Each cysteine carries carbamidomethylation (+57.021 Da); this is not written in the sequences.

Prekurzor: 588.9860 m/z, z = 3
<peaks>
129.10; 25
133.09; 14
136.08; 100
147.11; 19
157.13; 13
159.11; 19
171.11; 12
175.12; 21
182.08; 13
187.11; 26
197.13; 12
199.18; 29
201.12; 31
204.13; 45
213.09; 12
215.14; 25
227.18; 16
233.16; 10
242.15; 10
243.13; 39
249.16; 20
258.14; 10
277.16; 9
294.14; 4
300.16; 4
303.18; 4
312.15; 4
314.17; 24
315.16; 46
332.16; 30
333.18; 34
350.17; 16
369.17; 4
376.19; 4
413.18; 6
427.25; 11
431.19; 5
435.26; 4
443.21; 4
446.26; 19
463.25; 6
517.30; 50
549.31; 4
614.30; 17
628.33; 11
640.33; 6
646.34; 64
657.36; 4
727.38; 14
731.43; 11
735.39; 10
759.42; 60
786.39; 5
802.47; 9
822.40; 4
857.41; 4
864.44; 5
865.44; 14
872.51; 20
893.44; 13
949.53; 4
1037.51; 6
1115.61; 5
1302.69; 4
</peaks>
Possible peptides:
#1 VSYISTGGGALLEAIEGK | 99%
Modified residues: none; Chemical formula: C78H129N19O27; Monoisotopic mass: 1763.9305 Da; Precursor error: +3.2 ppm; Cleavages seen: 12 of 17; Neutral mass: 1763.936 Da
Annotated peaks: [(136.08, "immonium Y"), (646.34, "y6"), (759.42, "y7"), (517.30, "y5"), (315.16, "y3-H2O"), (204.13, "y2"), (243.13, "internal LE"), (333.18, "y3"), (201.12, "internal IS"), (332.16, "b3-H2O"), (199.18, "internal LL-CO"), (187.11, "b2"), (129.10, "y1-H2O"), (215.14, "internal LE-CO"), (314.17, "internal LEA"), (249.16, "internal YI-CO"), (872.51, "y8"), (159.11, "a2"), (446.26, "y4"), (147.11, "y1"), (350.17, "b3"), (227.18, "internal LL"), (865.44, "a10"), (893.44, "b10"), (628.33, "y6-H2O"), (427.25, "internal ALLE"), (242.15, "internal GAL"), (277.16, "internal YI"), (463.25, "b4"), (822.40, "b9"), (300.16, "internal IEG"), (435.26, "a4"), (443.21, "internal EAIE"), (1302.69, "y14")]

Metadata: enzyme=trypsin. Instrument = Q Exactive HF.